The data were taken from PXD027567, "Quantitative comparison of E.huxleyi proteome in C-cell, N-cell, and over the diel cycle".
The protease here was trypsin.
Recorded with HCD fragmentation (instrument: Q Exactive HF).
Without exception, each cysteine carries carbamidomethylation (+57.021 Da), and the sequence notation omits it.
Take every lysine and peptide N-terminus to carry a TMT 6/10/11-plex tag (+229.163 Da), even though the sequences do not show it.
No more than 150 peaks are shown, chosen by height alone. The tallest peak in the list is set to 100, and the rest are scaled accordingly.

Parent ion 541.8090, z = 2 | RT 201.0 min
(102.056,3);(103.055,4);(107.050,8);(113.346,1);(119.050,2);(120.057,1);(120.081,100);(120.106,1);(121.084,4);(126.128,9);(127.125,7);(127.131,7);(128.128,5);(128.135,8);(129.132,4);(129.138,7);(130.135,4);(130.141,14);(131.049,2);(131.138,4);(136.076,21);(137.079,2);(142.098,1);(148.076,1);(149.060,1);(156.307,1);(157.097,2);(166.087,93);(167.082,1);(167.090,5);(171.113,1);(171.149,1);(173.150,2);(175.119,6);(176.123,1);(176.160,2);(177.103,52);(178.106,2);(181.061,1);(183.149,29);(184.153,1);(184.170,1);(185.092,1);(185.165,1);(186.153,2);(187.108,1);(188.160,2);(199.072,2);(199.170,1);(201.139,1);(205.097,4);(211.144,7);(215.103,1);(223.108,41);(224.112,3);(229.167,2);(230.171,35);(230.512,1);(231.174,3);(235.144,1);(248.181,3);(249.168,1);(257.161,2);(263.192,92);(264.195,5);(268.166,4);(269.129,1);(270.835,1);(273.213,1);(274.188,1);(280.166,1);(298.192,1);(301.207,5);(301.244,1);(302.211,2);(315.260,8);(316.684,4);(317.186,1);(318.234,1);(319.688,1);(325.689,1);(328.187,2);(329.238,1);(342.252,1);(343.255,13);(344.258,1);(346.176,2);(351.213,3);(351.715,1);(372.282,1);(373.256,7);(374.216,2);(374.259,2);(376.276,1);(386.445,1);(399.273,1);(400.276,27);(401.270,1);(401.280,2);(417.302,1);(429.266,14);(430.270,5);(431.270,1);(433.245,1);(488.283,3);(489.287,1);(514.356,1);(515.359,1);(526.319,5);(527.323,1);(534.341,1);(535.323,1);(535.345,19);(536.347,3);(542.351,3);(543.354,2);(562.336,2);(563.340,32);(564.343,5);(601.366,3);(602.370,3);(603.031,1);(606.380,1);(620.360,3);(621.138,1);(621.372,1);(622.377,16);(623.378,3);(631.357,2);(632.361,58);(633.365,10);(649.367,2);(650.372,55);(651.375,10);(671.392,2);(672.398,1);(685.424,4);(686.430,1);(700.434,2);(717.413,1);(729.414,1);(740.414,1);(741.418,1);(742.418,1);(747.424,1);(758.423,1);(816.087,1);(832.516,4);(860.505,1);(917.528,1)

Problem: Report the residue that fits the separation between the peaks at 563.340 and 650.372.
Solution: Peak-to-peak difference 87.032; matches serine (S), residue mass 87.032.

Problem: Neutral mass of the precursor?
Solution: That works out to 1081.603 Da: (m/z − 1.00728) × 2.

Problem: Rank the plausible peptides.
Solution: LGYSPIGF
Assignment confidence: secure

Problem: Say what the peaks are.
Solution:
* 120.081 = imm. F
* 166.087 = y1
* 632.361 = b4-H2O
* 650.372 = b4
* 223.108 = y2
* 230.171 = whole tag
* 563.340 = b3
* 183.149 = PI-CO internal
* 400.276 = b2
* 136.076 = imm. Y
* 535.345 = a3
* 622.377 = a4
* 130.141 = reporter ion
* 343.255 = b1
* 651.375 = b4 M+1
* 633.365 = b4-H2O M+1
* 126.128 = reporter ion
* 128.135 = reporter ion
* 315.260 = a1
* 127.125 = reporter ion
* 127.131 = reporter ion
* 211.144 = PI internal
* 129.138 = reporter ion
* 128.128 = reporter ion
* 564.343 = b3 M+1
* 167.090 = y1 M+1
* 205.097 = y2-H2O
* 129.132 = reporter ion
* 121.084 = imm. F M+1
* 268.166 = PIG internal
* 832.516 = a6
* 130.135 = reporter ion
* 131.138 = reporter ion
* 224.112 = y2 M+1
* 623.378 = a4 M+1
* 231.174 = whole tag M+1
* 536.347 = a3 M+1
* 137.079 = imm. Y M+1
* 401.280 = b2 M+1
* 157.097 = SP-CO internal
* 184.153 = PI-CO internal M+1
* 185.092 = SP internal
* 372.282 = a2
* 860.505 = b6
* 747.424 = b5
* 917.528 = b7
* 167.082 = SP-H2O internal
* 729.414 = b5-H2O
* 171.113 = IG internal
* 433.245 = y4
* 148.076 = y1-H2O
* 344.258 = b1 M+1